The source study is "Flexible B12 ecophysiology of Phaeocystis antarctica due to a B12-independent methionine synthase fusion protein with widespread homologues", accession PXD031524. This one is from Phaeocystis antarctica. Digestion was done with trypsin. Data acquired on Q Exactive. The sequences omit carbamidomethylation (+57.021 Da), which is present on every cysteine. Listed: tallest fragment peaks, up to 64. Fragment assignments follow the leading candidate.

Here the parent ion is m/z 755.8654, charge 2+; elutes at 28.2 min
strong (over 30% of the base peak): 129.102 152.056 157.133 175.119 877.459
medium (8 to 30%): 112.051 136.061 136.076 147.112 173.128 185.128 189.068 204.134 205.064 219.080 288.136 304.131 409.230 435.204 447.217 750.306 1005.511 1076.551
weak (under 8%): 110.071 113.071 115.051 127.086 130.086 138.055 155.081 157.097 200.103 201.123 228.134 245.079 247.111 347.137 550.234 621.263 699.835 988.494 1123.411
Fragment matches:
y1 +R: 175.119
y3 +PH: 409.230
y8: 877.459
y9 +Q: 1005.511
y10 +A: 1076.551
b2 +GM: 189.068
b3 +V: 288.136
y9-NH3: 988.494
int(M[+15.9949]AQ): 347.137
imm. H: 110.071
Top candidate: GMVM[+15.9949]AQPGSINPHR
Conf.: 80%
Could also be: GM[+15.9949]VMAQPGSINPHR, probability 20%
The peaks do not settle the modification site.
Source protein: Elongation factor Tu (tufA, G9FI86); Position in protein: 300-313